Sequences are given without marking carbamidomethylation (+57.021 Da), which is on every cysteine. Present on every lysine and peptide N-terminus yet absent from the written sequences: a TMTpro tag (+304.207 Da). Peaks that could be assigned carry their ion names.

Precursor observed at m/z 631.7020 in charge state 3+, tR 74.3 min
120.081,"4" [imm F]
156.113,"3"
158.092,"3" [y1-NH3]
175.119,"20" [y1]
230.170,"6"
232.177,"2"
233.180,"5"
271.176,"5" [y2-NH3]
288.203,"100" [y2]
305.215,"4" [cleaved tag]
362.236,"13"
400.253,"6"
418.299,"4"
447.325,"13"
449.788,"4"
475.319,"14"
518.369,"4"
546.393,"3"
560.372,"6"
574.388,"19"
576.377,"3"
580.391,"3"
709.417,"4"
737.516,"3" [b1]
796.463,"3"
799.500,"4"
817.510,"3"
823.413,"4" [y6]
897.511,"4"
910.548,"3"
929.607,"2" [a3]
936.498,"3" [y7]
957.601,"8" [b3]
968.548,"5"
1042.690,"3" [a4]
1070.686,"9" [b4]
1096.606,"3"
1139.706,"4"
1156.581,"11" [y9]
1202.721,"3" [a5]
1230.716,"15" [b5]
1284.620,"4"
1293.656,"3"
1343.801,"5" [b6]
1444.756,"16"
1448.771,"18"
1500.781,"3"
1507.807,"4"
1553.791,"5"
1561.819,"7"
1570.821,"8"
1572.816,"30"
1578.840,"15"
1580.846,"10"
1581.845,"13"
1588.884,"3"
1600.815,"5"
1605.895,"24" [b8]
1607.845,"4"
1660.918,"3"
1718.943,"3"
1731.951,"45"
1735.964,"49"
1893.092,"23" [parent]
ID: KGYICIFDIR
ID confidence: 99%
Formula: C75[13C]14H143N17[15N]4O21S
Theoretical neutral mass: 1892.0839 Da
Precursor error: +0.1 ppm
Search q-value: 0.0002
Source protein: Dmx-like 2 (Dmxl2, F1M3W5)
Protein positions: 2941-2950
Observed mass: 1892.084 Da
Order not fixed by the main ion series: G2-Y3, F7-D8

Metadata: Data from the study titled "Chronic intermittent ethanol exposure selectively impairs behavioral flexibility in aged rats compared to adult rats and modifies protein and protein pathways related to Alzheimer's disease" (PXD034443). In terms of species, the sample is from Rattus norvegicus. Experimental condition: material: hippocampus; time: aged (70 weeks old at start); tmt mix: ethanol gavage and water gavage rats; fraction: 21. Digestion was done with trypsin. The peptides were measured on Q Exactive HF.